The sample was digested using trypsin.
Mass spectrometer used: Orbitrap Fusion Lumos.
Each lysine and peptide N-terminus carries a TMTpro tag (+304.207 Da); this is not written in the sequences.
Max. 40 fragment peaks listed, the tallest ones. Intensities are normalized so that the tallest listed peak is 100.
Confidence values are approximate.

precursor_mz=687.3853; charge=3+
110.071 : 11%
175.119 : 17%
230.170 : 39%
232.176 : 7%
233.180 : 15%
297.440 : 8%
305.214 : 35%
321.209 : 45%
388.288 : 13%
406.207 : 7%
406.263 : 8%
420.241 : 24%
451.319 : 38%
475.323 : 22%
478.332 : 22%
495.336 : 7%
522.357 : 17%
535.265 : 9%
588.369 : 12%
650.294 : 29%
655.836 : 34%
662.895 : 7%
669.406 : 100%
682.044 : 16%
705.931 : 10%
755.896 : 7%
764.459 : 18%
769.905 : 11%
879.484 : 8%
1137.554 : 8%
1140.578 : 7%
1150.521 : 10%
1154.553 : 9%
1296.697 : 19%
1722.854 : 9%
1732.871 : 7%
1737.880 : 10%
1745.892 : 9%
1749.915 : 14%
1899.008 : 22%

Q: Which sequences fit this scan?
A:
1. DDDKVDNQAK (near certain, 99%)

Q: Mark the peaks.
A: {"y1": 451.319, "whole tag": 305.214, "b3": 650.294, "b1": 420.241, "b6": 1296.697, "y4": 764.459, "y2": 522.357, "b8^2": 769.905, "y7^2": 705.931, "b2": 535.265, "y5": 879.484}